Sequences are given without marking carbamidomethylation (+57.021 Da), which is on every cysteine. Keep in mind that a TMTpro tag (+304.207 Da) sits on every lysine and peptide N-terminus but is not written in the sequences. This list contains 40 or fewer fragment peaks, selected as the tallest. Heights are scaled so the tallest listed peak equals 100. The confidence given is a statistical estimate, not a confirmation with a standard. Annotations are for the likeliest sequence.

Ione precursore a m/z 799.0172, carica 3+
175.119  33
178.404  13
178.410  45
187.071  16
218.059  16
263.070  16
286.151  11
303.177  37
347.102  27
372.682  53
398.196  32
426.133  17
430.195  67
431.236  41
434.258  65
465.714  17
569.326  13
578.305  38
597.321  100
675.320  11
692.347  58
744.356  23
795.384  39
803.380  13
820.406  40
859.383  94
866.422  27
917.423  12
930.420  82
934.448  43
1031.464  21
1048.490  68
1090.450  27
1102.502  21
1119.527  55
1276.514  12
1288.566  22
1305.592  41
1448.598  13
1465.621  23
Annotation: 175.12 (y(1) +R) | 303.18 (y(2) +Q) | 431.24 (y(3) +Q) | 578.31 (y(4) +F) | 692.35 (y(5) +N) | 820.41 (y(6) +Q) | 934.45 (y(7) +N) | 1048.49 (y(8) +N) | 1119.53 (y(9) +A) | 1305.59 (y(11) +GE) | 1465.62 (y(12) +C) | 434.26 (b(1) +E) | 597.32 (b(2) +Y) | 744.36 (b(3) +M[Oxidation]) | 859.38 (b(4) +D) | 930.42 (b(5) +A) | 1090.45 (b(6) +C) | 1276.51 (b(8) +GE) | 286.15 (y(2)-NH3) | 675.32 (y(5)-NH3) | 803.38 (y(6)-NH3) | 917.42 (y(7)-NH3) | 1031.46 (y(8)-NH3) | 1102.50 (y(9)-NH3) | 1288.57 (y(11)-NH3) | 1448.60 (y(12)-NH3) | 795.38 (b(4)-CH4SO) | 866.42 (b(5)-CH4SO) | 569.33 (a(2)) | 187.07 (int. DA) | 218.06 (int. CG) | 263.07 (int. M[Oxidation]D) | 347.10 (int. DAC) | 426.13 (int. YM[Oxidation]D)
Best hit: EYM[Oxidation]DACGEANNQNFQQR, probability 0.99
Calculated monoisotopic mass: 2394.0289 Da | Precursor mass error: +0.3 ppm | Share of listed intensity explained: 84% | Bond coverage: 15 of 16 | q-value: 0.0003 | Precursor neutral mass: 2394.030 Da | Stretches of unproven order: G7-E8

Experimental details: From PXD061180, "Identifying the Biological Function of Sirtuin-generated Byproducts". Source organism: Homo sapiens. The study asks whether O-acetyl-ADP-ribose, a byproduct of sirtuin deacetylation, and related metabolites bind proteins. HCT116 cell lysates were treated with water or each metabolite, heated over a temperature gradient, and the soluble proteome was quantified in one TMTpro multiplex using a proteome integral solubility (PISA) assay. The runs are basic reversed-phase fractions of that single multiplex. Experimental condition: strain: HCT116; material: cell lysate; extract: soluble fraction after 48-58 °C heat gradient; multiplexed treatments: water control, O-acetyl-ADP-ribose, ADP-ribose, nicotinamide, NAD, AMP (1 mM each). Protease for the digest: trypsin. The instrument was Orbitrap Fusion Lumos, and the fragmentation method was HCD.